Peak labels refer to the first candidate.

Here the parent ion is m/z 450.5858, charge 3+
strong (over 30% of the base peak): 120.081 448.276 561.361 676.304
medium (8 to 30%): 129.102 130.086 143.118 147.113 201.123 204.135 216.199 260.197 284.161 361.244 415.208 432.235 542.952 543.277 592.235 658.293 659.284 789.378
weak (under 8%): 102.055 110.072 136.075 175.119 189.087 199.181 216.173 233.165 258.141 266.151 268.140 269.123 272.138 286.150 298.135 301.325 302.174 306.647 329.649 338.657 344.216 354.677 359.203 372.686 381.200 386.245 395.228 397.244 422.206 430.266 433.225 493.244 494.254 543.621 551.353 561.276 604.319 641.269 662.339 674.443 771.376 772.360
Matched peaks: b5 at 676.30, y4 at 448.28, y5 at 561.36, imm F at 120.08, y1 at 147.11, b5-H2O at 658.29, y1-H2O at 129.10, y2 at 260.20, b5-NH3 at 659.28, int IS at 201.12, y1-NH3 at 130.09, int RFQ at 432.24, y3 at 361.24, b3-H2O at 415.21, b6-NH3 at 772.36, y6 at 674.44, b2 at 286.15, b2-NH3 at 269.12, y4-H2O at 430.27, b6-H2O at 771.38, b4 at 561.28, y3-NH3 at 344.22, b3 at 433.23, b2-H2O at 268.14, b5-H2O 2+ at 329.65, a1 at 102.06, b4-H2O 2+ at 272.14, b5 2+ at 338.66, int ST at 189.09
Peptide: ERFQDLISTIK (very strong)
Modified residues: none
Theoretical neutral mass: 1348.7351 Da
Matched intensity: 64%
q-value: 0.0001
Protein's organism: Mus musculus
Measured neutral mass: 1348.736 Da

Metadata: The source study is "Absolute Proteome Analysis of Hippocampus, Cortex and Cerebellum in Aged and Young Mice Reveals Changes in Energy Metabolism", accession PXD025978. Sampled organism(s): Mus musculus. Digestion protease: trypsin. Spectra were acquired by HCD fragmentation; the instrument was Q Exactive HF.